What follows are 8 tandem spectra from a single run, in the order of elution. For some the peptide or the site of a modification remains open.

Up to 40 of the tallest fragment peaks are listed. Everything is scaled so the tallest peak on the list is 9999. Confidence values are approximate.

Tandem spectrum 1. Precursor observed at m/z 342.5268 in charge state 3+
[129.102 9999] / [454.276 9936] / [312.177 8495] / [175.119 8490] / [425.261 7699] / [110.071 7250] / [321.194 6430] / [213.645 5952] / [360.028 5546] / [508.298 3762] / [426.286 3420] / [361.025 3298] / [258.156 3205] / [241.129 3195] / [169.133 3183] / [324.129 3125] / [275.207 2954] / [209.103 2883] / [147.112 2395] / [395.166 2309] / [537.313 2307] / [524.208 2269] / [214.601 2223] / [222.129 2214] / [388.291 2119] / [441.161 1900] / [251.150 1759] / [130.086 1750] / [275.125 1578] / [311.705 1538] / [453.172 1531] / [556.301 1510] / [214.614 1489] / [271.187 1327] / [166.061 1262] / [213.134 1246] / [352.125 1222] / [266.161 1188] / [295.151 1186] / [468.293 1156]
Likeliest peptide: SR(me)PVM(ox)LHR (low) or SR(me)PVM(ox)IHR (low)
The sequence fits with Ile and with Leu.
Ions assigned, assuming the first: 110.071 = imm H, 175.119 = y1, 213.134 = y3 2+, 241.129 = b2-NH3, 258.156 = b2, 295.151 = y2-NH3, 312.177 = y2, 321.194 = precursor-CH4SO 3+, 425.261 = y3, 454.276 = b4, 508.298 = y4-CH4SO, 537.313 = b5-CH4SO

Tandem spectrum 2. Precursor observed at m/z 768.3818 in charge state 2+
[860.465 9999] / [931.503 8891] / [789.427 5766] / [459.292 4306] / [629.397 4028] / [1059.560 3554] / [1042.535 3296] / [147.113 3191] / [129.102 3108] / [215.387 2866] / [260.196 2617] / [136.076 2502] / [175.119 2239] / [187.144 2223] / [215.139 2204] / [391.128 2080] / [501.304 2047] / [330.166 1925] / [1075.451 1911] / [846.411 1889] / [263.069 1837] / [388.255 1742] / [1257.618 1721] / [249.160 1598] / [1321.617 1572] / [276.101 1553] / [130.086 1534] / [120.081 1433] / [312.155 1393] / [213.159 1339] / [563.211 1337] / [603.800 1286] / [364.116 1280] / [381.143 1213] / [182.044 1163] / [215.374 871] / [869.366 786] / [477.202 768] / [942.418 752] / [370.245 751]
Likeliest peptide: no confident match

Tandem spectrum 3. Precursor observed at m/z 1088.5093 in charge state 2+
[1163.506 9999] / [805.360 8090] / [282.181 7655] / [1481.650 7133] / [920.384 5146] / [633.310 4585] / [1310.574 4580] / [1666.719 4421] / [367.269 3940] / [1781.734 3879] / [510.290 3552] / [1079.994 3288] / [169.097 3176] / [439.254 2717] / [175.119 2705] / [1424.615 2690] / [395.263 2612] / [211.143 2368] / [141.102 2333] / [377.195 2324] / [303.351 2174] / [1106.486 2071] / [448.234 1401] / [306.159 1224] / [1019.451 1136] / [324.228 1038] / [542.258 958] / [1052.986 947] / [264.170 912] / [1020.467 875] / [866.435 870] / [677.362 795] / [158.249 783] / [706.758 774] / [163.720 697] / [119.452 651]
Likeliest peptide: no reliable match

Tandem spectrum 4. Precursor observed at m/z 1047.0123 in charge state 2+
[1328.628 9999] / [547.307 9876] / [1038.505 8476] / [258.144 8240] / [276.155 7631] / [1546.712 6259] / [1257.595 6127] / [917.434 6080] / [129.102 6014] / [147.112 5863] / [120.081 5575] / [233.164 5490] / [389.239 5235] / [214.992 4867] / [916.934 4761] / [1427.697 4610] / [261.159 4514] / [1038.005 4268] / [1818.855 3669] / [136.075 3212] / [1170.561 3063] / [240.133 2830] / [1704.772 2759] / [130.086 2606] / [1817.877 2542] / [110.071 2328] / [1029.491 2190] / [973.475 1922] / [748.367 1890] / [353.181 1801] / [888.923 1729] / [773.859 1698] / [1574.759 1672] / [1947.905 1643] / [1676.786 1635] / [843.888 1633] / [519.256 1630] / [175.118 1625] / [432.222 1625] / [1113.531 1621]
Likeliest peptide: FLGNSFVASGGTASLDSAIEK, carrying a sodium ion in place of a proton (+21.982 Da) at an undetermined site (fairly high)
Ions assigned: 120.081 = imm F, 129.102 = y1-H2O, 130.086 = y1-NH3, 147.112 = y1, 233.164 = a2, 258.144 = y2-H2O, 261.159 = b2, 276.155 = y2, 389.239 = y3, 432.222 = b4, 519.256 = b5, 547.307 = y5, 748.367 = b7-NH3, 916.934 = y19 2+, 917.434 = y19 2+ M+1, 973.475 = y20 2+, 1038.005 = precursor-H2O 2+, 1038.505 = precursor-NH3 2+, 1113.531 = y11, 1170.561 = y12, 1257.595 = y13, 1328.628 = y14, 1427.697 = y15, 1546.712 = b16, 1574.759 = y16, 1676.786 = a18, 1704.772 = b18, 1817.877 = b19

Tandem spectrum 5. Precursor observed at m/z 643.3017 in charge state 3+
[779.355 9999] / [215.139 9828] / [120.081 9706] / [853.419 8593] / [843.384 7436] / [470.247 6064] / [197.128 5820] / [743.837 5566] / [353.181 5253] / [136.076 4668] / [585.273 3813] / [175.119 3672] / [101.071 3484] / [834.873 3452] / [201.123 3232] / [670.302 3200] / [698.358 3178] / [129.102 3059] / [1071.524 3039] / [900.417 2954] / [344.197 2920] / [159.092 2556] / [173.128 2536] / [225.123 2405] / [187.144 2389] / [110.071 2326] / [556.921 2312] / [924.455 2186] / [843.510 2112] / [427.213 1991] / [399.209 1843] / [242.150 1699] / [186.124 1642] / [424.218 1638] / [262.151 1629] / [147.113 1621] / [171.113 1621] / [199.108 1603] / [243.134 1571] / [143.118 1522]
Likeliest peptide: ELQAFAQFASDLDAHSR with a sodium ion in place of a proton (+21.982 Da); the site is not settled (fairly high)
Ions assigned: 101.071 = imm Q, 110.071 = imm H, 120.081 = imm F, 175.119 = y1, 215.139 = a2, 225.123 = b2-H2O, 242.150 = internal-LQ, 243.134 = b2, 262.151 = y2, 353.181 = b3-H2O, 399.209 = y3, 424.218 = b4-H2O, 470.247 = y4, 585.273 = y5, 670.302 = y12 2+, 698.358 = y6, 743.837 = y13 2+, 779.355 = y14 2+, 834.873 = y15-NH3 2+, 843.384 = y15 2+

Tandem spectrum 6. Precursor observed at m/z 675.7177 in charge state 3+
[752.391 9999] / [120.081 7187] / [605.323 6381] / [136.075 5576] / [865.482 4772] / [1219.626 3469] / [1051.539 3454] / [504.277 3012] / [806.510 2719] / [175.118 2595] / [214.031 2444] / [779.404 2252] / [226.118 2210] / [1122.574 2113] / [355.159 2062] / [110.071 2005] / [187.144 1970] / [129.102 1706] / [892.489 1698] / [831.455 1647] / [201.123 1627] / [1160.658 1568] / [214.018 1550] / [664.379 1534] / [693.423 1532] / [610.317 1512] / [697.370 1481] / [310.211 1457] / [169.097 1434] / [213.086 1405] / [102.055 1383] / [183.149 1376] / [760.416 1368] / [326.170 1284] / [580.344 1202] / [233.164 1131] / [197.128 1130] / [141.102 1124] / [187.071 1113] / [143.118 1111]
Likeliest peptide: LGVNPVLLPAGEIFTSLER (fairly high)
Modifications: none
Order not fixed by the main ion series: L1-V6, G11-E12, S16-E18
Ions assigned: 102.055 = imm E, 120.081 = imm F, 141.102 = internal-PA-CO, 143.118 = a2, 169.097 = internal-PA, 175.118 = y1, 187.071 = internal-GE, 197.128 = internal-PV, 201.123 = internal-SL, 226.118 = internal-PAG, 310.211 = internal-PVL, 355.159 = internal-PAGE, 504.277 = y4, 580.344 = b6, 605.323 = y5, 610.317 = y11 2+, 693.423 = b7, 752.391 = y6, 806.510 = b8, 865.482 = y7, 1051.539 = y9, 1122.574 = y10, 1160.658 = b12, 1219.626 = y11

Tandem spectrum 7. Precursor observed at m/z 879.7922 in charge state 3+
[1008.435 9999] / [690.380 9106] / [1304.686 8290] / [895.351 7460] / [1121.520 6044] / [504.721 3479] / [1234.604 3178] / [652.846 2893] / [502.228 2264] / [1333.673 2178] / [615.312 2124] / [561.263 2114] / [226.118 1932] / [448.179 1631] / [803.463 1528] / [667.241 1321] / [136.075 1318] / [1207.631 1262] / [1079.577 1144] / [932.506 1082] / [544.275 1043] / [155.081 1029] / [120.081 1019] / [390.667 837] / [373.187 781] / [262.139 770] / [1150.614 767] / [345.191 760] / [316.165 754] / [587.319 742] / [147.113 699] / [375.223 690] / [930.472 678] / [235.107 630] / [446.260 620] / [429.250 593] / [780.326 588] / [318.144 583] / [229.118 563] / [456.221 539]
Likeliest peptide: HGGNADDLDLILVPGAFE(me)VPFALDK (low)
Ions assigned: 120.081 = imm F, 147.113 = y1, 155.081 = internal-PG, 226.118 = internal-PGA, 229.118 = internal-DL, 262.139 = y2, 316.165 = internal-PFA, 373.187 = internal-PGAF, 375.223 = y3, 390.667 = b8 2+, 429.250 = internal-PFAL, 446.260 = y4, 448.179 = b9 2+, 504.721 = b10 2+, 544.275 = internal-PFALD, 561.263 = b11 2+, 615.312 = internal-PGAFE(me)V, 652.846 = y12 2+, 667.241 = b7, 690.380 = y6, 780.326 = b8, 895.351 = b9, 932.506 = y8, 1008.435 = b10, 1079.577 = y9, 1121.520 = b11, 1150.614 = y10, 1207.631 = y11, 1234.604 = b12, 1304.686 = y12, 1333.673 = b13

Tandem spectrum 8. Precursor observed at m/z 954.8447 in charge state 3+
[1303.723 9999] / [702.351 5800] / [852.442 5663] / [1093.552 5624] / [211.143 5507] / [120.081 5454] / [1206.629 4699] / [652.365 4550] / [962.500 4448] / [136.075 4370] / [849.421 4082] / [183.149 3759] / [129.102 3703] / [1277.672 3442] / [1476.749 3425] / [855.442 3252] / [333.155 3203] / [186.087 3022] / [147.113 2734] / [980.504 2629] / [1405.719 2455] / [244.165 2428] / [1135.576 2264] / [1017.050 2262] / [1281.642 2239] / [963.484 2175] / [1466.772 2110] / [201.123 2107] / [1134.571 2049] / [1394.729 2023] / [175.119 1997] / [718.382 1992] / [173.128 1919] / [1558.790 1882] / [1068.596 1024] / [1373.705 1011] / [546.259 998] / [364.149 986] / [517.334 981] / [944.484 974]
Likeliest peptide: FKGGQSISISEFIYPLLQGYDSVALK isolated at M+2 (fairly high)
Modifications: none
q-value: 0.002
Order not fixed by the main ion series: F1-I7, S8-E11, P15-L17, G19-D21, S22-L25
Ions assigned: 120.081 = imm F, 129.102 = y1-H2O, 136.075 = imm Y, 147.113 = y1, 173.128 = internal-SI-CO, 183.149 = internal-PL-CO, 186.087 = internal-GQ, 201.123 = internal-SI, 211.143 = internal-PL, 364.149 = internal-SEF, 517.334 = y5, 652.365 = y12 2+, 718.382 = b7, 852.442 = y8, 962.500 = y9-H2O, 963.484 = y9-NH3, 980.504 = y9, 1134.571 = b11, 1135.576 = b11 M+1, 1281.642 = b12, 1303.723 = y12, 1394.729 = b13, 1466.772 = y13

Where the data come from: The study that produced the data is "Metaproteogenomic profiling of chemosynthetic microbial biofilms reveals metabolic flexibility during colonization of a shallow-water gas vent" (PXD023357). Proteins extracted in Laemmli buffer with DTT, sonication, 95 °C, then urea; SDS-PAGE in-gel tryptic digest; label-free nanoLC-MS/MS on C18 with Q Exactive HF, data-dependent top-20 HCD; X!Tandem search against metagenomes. Conditions of this sample: organism: microbial mat metagenome (Epsilon- and Gammaproteobacteria); material: filamentous microbial biofilm; setting: shallow-water marine gas vent, about 3 m depth; extract: total protein, Laemmli buffer and urea, in-gel trypsin digest; method: label-free nanoLC-MS/MS, C18, Q Exactive HF, data-dependent acquisition. Proteolytic enzyme: trypsin.